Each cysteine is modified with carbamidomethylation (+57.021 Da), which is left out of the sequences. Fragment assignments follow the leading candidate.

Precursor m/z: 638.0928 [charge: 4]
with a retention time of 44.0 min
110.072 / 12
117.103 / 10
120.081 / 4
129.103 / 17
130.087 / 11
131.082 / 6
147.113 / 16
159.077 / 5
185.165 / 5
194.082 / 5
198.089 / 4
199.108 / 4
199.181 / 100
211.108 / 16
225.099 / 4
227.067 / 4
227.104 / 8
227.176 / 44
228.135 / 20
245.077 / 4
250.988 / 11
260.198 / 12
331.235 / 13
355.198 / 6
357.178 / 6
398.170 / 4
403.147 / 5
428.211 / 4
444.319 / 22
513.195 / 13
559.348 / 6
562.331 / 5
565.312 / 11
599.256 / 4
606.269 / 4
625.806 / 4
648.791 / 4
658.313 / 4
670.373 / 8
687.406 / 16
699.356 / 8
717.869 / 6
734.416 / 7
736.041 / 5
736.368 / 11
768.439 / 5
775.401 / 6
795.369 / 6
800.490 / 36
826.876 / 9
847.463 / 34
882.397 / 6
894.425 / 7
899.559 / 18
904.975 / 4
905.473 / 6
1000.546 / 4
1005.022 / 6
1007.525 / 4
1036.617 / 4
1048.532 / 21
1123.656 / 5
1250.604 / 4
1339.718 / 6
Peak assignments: a2 = 199.181, b2 = 227.176, y7 = 800.490, y15++ = 847.463, y4 = 444.319, y19++ = 1048.532, int. VQ = 228.135, y8 = 899.559, y1-H2O = 129.103, y6 = 687.406, y1 = 147.113, y3 = 331.235, y2 = 260.198, immonium H = 110.072, y1-NH3 = 130.087, y15+++ = 565.312, y12++ = 670.373, y19+++ = 699.356, int. PE = 227.104, y13++ = 734.416, int. PEK = 355.198, int. IQD = 357.178, y5 = 559.348, int. SA-CO = 131.082, y16++ 13C = 905.473, y12 = 1339.718, y18++ = 1005.022, int. SA = 159.077, y10 = 1123.656, int. SAED = 403.147, y10++ = 562.331, y16++ = 904.975, int. PE-CO = 199.108, y9 = 1036.617, int. ED-H2O = 227.067, int. SH = 225.099, int. ED = 245.077
Candidate: LIVQSAEDPEKSESHVIQDIALK
How sure: very strong
Next best: nothing close
Mods: none; Theoretical neutral mass: 2548.3384 Da; Precursor mass error: +1.4 ppm; Share of listed intensity explained: 75%; From protein: DENN domain-containing protein 10 (DENND10, Q8TCE6); Order not fixed by the main ion series: V3-Q4, A6-E7, P9-E10, S12-E13

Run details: The sample material stems from Homo sapiens. Method used for fragmentation: HCD.